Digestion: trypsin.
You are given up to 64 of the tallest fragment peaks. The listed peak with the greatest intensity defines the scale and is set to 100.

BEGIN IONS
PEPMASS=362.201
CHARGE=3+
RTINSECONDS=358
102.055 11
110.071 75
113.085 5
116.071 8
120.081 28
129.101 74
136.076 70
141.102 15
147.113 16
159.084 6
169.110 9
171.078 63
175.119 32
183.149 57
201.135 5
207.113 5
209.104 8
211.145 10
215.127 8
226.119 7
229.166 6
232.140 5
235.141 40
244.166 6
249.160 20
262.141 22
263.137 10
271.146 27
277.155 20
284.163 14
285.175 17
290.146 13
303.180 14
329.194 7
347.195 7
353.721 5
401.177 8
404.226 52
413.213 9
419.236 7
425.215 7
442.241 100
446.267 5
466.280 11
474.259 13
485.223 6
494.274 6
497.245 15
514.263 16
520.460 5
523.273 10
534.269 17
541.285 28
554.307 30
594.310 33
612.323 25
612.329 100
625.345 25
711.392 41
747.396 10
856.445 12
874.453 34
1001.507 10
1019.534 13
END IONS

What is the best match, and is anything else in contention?
PIYVAHTAGR (firm)

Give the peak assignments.
110.07 [Imm-H], 136.08 [Imm-Y], 175.12 [y1], 183.15 [a2], 209.10 [internal-AH], 211.15 [b2], 232.14 [y2], 249.16 [internal-IY-CO], 262.14 [y5-H2O 2+], 263.14 [internal-YV], 271.15 [y5 2+], 277.16 [internal-IY], 303.18 [y3], 347.20 [y7-H2O 2+], 404.23 [y4], 494.27 [y9 2+], 523.27 [y5-H2O], 541.29 [y5], 594.31 [y6-H2O], 612.32 [y6], 711.39 [y7], 856.45 [y8-H2O], 874.45 [y8]

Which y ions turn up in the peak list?
y1, y2, y3, y4, y5, y6, y7, y8 and y9.